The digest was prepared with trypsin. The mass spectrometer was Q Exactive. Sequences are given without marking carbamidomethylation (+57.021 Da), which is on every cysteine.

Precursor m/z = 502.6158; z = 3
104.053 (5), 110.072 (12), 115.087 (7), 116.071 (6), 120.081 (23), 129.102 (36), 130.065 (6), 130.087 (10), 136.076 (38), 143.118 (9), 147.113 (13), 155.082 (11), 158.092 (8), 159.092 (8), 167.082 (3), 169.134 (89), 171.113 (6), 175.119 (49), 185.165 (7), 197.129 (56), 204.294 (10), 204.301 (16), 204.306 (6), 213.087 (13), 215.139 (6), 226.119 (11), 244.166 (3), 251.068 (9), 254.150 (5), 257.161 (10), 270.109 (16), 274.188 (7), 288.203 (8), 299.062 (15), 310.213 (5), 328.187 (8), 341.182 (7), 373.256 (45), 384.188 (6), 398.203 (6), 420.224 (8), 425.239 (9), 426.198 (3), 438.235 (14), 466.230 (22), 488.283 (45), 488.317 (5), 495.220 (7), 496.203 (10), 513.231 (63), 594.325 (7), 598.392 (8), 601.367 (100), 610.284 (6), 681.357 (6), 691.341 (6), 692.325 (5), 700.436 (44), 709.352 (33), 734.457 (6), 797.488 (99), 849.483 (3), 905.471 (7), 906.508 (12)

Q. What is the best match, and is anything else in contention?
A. DKPDGPVPVIDVVR, 98%

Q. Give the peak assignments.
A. internal GP at 155.082, y1-17 at 158.092, internal PV-28 at 169.134, y1 at 175.119, internal PV at 197.129, internal PD at 213.087, b2-18 at 226.119, internal GPV at 254.150, y2-17 at 257.161, internal PDG at 270.109, y2 at 274.188, internal PVI at 310.213, internal VID at 328.187, b3 at 341.182, y3 at 373.256, internal KPDG at 398.203, internal PVID at 425.239, internal PDGPV at 466.230, y4 at 488.283, b5-18 at 495.220, b5-17 at 496.203, b5 at 513.231, y5 at 601.367, b6 at 610.284, a7 at 681.357, b7-18 at 691.341, b7-17 at 692.325, y6 at 700.436, b7 at 709.352, y7 at 797.488, b9 at 905.471

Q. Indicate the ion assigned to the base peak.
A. m/z: 601.367 | Ion: y5 | Description: the last 5 residues (IDVVR), charge 1+

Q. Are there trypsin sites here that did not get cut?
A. Zero missed sites.